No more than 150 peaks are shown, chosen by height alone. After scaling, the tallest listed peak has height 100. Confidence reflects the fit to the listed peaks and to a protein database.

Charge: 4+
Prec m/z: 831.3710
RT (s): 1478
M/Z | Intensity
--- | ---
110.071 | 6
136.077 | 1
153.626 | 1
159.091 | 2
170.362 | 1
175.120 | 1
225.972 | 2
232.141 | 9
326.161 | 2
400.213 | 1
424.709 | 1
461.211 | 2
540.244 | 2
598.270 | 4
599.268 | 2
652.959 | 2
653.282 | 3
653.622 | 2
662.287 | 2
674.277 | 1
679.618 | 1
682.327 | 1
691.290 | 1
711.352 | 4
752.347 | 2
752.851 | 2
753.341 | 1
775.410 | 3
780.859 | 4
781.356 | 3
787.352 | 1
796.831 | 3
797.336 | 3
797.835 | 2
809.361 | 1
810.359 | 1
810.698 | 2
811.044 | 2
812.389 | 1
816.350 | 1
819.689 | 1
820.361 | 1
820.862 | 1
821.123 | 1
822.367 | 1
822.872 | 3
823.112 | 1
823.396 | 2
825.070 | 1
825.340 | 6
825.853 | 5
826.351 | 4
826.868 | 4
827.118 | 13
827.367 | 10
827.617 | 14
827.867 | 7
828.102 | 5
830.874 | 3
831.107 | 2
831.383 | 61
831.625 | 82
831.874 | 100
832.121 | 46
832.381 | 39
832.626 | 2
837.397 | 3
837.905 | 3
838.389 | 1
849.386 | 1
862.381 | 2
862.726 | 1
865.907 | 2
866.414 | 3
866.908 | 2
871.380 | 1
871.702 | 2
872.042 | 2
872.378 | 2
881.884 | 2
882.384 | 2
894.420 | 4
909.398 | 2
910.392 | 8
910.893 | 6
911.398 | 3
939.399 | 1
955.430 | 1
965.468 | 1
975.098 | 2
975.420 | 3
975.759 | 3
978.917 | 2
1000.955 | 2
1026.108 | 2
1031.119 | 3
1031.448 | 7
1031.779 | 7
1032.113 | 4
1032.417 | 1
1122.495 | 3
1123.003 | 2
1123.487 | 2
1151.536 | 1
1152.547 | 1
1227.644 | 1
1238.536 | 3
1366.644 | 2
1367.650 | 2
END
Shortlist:
* [+57.0215]-WRPGQPDAWTNHGLGPGDEDC[+57.0215]AHLHNDGR [tentative]
* WRPGQPD[+57.0215]AWTNHGLGPGDEDC[+57.0215]AHLHNDGR [doubtful]
Localization is not certain.
Measured neutral mass: 3321.455 Da
Identified fragments, assuming the first: 827.617 (parent-NH3 4+ M+2), 827.118 (parent-NH3 4+), 827.367 (parent-NH3 4+ M+1), 232.141 (y2), 910.392 (y17 2+), 1031.448 (b27 3+ M+1), 1031.779 (b27 3+ M+2), 827.867 (parent-NH3 4+ M+3), 110.071 (imm(H)), 825.340 (y15 2+), 910.893 (y17 2+ M+1), 826.868 (parent-H2O 4+), 1032.113 (b27 3+ M+3), 598.270 (y5), 780.859 (b13 2+), 894.420 (b7), 711.352 (y6), 866.414 (b15 2+ M+1), 1031.119 (b27 3+), 797.336 (y14 2+ M+1), 796.831 (y14 2+), 911.398 (y17 2+ M+2), 837.905 (b14 2+ M+1), 781.356 (b13 2+ M+1), 1122.495 (b20 2+), 653.282 (y11-H2O 2+), 837.397 (b14 2+), 1366.644 (b11), 882.384 (y16 2+ M+1), 1123.003 (b20 2+ M+1), 540.244 (y9 2+), 752.347 (b12 2+), 652.959 (y18 3+), 662.287 (y11 2+), 461.211 (y4), 975.098 (y27 3+), 1367.650 (b11 M+1), 810.698 (y22 3+ M+1), 865.907 (b15 2+), 797.835 (y14 2+ M+2), 881.884 (y16 2+), 599.268 (y5 M+1), 159.091 (imm(W)), 866.908 (b15 2+ M+2), 752.851 (b12 2+ M+1), 978.917 (y18 2+), 424.709 (y7 2+), 810.359 (y22 3+), 1151.536 (b9), 871.380 (b23 3+), 400.213 (b2), 816.350 (y15-H2O 2+), 965.468 (b8), 1152.547 (b9 M+1), 175.120 (y1)

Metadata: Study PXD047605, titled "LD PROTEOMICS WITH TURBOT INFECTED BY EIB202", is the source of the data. In terms of species, the sample is from Scophthalmus maximus. Recorded for this sample: material: liver lipid droplets; time: 48 hours post-injection; treatment: PBS injection (control). Digested with trypsin. Instrument: Q Exactive HF, HCD.